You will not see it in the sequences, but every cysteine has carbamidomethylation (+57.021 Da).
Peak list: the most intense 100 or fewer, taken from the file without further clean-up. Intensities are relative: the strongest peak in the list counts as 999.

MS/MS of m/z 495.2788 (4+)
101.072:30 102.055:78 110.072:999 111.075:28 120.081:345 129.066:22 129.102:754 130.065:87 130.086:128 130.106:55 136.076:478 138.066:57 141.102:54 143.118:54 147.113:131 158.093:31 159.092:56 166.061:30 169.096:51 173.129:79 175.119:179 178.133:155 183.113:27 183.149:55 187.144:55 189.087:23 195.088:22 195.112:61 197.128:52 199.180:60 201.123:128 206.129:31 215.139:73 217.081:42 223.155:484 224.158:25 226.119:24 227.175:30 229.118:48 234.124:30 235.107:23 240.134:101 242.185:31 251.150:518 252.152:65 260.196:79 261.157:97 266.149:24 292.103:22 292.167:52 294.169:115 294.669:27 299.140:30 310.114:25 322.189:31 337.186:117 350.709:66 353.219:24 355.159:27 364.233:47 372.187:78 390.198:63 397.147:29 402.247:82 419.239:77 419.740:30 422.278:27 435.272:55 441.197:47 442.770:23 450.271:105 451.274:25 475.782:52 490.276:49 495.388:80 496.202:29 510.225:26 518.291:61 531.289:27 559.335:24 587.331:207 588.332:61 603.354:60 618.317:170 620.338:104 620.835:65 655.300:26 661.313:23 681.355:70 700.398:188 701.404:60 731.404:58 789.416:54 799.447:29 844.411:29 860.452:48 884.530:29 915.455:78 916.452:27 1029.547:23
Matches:
1) HLPPAALHLIAYYKENK, probability 99%
Error: +1.3 ppm
Share of listed intensity explained: 64%
Taxon: Homo sapiens
Residues the ladder does not order: H1-L2, P3-A6
Assignments: Imm-H (110.072), y1-H2O (129.102), b2 (251.150), a2 (223.155), Imm-Y (136.076), b6 (587.331), y1 (147.113), y1-NH3 (130.086), internal PPAA (337.186), b6 2+ (294.169), internal PPAAL (450.271), internal PAA (240.134), y2 (261.157), y7 (915.455), Imm-E (102.055), y3-H2O (372.187), b8 2+ (419.239), y5 (681.355), b7 2+ (350.709), b2 isotope (252.152), y3 (390.198), y4 (518.291), b6 isotope (588.332), internal PP (195.112), internal LI-CO (199.180), internal ALHL (435.272), y1-H2O isotope (130.106), internal PA-CO (141.102), b9 2+ (475.782), internal YK (292.167), internal PA (169.096), internal PAALH (490.276), internal LHL (364.233), internal ALH (322.189), b8 2+ isotope (419.740), internal LI (227.175), y6 (844.411), Imm-H isotope (111.075), y7 isotope (916.452), b6 2+ isotope (294.669), a2 isotope (224.158), internal PPAAL isotope (451.274), internal PAAL (353.219), a6 (559.335), internal PPA (266.149), internal AY (235.107)

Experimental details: Sampled organism(s): Homo sapiens. Recorded for this sample: material: fibroblast cells; treatment: interleukin 1-beta; extract: nuclear protein fraction; method: data-dependent LC-MS/MS, Q Exactive, label-free. The protein sample was treated with trypsin for digestion. Fragmentation | HCD.